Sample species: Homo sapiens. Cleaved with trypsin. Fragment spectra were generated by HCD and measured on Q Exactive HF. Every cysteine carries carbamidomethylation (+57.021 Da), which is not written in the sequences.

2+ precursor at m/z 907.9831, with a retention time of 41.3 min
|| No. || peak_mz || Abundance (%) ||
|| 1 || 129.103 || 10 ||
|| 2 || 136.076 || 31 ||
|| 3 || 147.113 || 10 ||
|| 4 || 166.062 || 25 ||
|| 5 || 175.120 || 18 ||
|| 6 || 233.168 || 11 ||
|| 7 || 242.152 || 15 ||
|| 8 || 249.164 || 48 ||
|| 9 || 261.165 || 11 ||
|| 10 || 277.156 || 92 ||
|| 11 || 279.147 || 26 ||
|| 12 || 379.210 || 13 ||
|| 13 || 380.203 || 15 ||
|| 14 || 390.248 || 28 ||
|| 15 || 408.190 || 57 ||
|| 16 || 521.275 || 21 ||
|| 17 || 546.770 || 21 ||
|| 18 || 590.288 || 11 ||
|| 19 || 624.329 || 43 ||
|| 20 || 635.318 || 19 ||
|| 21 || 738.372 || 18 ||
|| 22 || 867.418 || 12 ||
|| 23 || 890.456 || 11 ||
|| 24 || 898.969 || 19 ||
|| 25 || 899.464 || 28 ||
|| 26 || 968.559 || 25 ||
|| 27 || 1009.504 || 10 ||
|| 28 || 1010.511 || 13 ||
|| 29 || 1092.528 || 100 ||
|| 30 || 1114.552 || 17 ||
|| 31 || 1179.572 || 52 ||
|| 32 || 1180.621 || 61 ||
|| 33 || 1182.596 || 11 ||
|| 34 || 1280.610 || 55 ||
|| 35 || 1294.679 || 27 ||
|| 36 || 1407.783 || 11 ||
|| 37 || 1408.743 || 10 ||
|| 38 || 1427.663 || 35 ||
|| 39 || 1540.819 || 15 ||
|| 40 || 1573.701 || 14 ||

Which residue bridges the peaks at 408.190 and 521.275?
Observed 113.085, residue mass 113.084, matched to leucine or isoleucine (L/I).

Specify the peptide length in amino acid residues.
15 residues.

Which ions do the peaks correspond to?
175.120 is y1, 968.559 is y8, 1294.679 is y11, 166.062 is b1, 279.147 is b2, 408.190 is b3, 521.275 is b4, 635.318 is b5, 898.969 is prec-H2O++, 899.464 is prec-NH3++

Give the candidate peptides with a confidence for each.
1. [+27.9949]-HLEINPDHSIIETLR (0.90)

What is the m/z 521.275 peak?
m/z 521.275, ion b4, the first 4 residues (HLEI), charge 1+.

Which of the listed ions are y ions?
y1, y8 and y11.

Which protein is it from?
Heat shock protein HSP 90-alpha (HSP90AA1, P07900), residues 633 to 647.